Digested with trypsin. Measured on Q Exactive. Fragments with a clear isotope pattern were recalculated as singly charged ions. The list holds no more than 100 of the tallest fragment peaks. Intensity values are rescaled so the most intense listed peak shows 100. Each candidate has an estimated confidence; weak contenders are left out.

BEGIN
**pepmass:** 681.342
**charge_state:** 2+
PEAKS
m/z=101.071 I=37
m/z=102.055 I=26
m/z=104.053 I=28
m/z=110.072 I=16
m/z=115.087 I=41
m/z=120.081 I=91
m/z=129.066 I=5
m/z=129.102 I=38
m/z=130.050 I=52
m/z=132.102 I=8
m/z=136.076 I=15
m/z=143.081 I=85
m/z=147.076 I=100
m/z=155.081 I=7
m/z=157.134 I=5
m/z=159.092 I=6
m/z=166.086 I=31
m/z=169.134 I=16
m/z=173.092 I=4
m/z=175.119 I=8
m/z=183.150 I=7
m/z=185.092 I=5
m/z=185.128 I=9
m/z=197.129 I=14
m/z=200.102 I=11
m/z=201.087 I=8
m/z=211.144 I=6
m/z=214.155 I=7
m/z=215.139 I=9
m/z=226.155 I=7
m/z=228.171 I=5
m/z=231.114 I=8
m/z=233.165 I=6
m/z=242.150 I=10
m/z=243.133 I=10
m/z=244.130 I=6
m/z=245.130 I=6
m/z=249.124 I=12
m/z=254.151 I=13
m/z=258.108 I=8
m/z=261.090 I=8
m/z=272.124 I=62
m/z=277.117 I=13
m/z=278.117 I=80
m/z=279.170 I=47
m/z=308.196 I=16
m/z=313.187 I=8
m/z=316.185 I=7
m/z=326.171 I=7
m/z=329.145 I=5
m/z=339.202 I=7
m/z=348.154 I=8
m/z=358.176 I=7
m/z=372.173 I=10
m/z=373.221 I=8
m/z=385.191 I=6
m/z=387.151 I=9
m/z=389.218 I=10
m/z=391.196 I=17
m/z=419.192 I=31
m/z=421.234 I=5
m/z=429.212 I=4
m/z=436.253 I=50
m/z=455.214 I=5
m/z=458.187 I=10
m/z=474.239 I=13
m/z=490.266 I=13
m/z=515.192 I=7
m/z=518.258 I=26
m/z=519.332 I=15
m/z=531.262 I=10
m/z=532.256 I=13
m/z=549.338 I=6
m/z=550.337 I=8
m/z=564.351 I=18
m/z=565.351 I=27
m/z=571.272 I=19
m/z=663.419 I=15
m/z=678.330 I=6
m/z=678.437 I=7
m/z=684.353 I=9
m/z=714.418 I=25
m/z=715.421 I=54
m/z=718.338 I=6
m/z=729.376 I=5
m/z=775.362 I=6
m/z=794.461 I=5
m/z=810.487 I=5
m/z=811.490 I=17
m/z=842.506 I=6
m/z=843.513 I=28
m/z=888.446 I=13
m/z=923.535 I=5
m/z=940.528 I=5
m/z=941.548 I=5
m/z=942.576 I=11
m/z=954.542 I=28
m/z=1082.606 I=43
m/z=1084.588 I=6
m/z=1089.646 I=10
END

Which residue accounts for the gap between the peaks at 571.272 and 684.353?
Observed difference: 113.081. Matching residue: leucine or isoleucine (L/I). Residue mass: 113.084.

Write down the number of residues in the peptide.
12 residues long.

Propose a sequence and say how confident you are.
  IAQEEIFGPVMQ, firm, 99%

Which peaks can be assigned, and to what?
101.071 is imm. Q | 102.055 is imm. E | 104.053 is imm. M | 120.081 is imm. F | 129.066 is y1-H2O | 130.050 is y1-NH3 | 147.076 is y1 | 157.134 is a2 | 185.128 is b2 | 254.151 is int(GPV) | 261.090 is y2-NH3 | 278.117 is y2 | 313.187 is b3 | 329.145 is int(AQE) | 385.191 is int(GPVM) | 387.151 is int(QEE) | 458.187 is int(AQEE) | 474.239 is y4 | 531.262 is y5 | 571.272 is b5 | 678.330 is y6 | 684.353 is b6 | 888.446 is b8

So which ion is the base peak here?
Ion: y1. m/z: 147.076. Corresponds to the last residue (Q), charge 1+.

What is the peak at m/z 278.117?
The annotation at m/z 278.117 is y2, which stands for the last 2 residues (MQ), charge 1+.

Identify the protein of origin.
Aldehyde dehydrogenase domain-containing protein (NEMVEDRAFT_v1g179476, A7RLS5), residues 418 to 429.

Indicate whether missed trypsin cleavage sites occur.
No site was missed.